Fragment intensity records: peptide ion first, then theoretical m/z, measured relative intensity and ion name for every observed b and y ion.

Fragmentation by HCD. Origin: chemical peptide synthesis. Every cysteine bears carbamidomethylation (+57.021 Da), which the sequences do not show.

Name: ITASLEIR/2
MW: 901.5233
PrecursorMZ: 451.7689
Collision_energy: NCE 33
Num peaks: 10
175.119 58 y(1)
215.139 17 b(2)
288.203 30 y(2)
373.208 1 b(4)
417.246 7 y(3)
486.292 1 b(5)
530.330 9 y(4)
617.362 36 y(5)
688.399 100 y(6)
789.446 76 y(7)

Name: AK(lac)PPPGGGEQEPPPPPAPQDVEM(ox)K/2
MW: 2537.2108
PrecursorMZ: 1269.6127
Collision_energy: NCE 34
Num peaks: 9
272.160 36 b(2)
522.259 27 y(4)
862.398 79 y(7)
863.426 42 b(9)
1127.540 58 y(10)
1134.036 78 y(22)++
1224.593 71 y(11)
1321.646 65 y(12)
1418.698 100 y(13)

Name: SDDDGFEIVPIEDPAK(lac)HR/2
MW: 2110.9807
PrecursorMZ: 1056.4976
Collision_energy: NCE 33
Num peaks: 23
175.119 7 y(1)
203.066 2 b(2)
312.178 4 y(2)
318.093 3 b(3)
433.120 4 b(4)
490.142 4 b(5)
512.294 1 y(3)
567.799 3 y(9)++
583.331 1 y(4)
617.333 1 y(10)++
637.210 7 b(6)
680.384 89 y(5)
766.253 14 b(7)
795.411 7 y(6)
879.337 5 b(8)
924.453 5 y(7)
978.405 1 b(9)
1037.537 3 y(8)
1134.590 100 y(9)
1233.659 25 y(10)
1346.743 9 y(11)
1475.785 4 y(12)
1622.854 1 y(13)

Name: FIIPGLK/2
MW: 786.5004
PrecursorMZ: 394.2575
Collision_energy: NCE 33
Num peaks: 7
147.113 11 y(1)
260.197 10 y(2)
261.160 17 b(2)
317.218 13 y(3)
414.271 100 y(4)
527.355 37 y(5)
640.439 4 y(6)